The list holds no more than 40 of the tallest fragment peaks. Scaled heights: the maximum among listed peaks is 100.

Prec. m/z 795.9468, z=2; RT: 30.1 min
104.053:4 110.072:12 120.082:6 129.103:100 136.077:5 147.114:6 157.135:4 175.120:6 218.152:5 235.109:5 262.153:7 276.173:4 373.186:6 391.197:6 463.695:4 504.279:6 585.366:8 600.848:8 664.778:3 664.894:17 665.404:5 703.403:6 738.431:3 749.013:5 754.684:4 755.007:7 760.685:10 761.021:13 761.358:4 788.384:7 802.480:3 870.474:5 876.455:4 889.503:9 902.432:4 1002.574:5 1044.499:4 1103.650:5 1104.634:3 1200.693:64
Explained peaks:
m/z 147.11: y1
m/z 218.15: y2
m/z 703.40: y7
m/z 802.48: y8
m/z 889.50: y9
m/z 1002.57: y10
m/z 1103.65: y11
m/z 1200.69: y12
m/z 600.85: y12++
m/z 664.89: y13++
m/z 738.43: y14++
m/z 391.20: b3
m/z 129.10: y1-H2O
m/z 373.19: b3-H2O
m/z 870.47: b8-H2O
m/z 235.11: a2
m/z 276.17: FK internal
m/z 120.08: imm. F
Ranking:
  DFKPTLSVTAAELAK 99%
PTMs: none; Elemental formula: C72H119N17O23; Calculated monoisotopic mass: 1589.8665 Da; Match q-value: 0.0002; From protein: Adenylyl-sulfate reductase subunit alpha (aprA, A0A4P6HRV0)

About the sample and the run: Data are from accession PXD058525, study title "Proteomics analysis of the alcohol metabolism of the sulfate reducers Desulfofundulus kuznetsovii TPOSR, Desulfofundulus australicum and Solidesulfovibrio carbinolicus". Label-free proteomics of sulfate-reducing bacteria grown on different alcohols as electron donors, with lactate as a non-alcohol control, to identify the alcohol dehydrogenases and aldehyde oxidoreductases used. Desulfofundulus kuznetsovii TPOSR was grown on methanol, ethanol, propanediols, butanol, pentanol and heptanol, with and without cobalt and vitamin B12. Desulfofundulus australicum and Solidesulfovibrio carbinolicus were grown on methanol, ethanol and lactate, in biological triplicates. Experimental condition: material: cells; genotype: wild type; treatment: electron donor: ethanol; dose: 20 mM; medium: sulfate basal medium with cobalt and vitamin B12; time: mid-exponential phase. Digestion was done with trypsin. How were the spectra acquired? On Orbitrap Exploris 480, using HCD.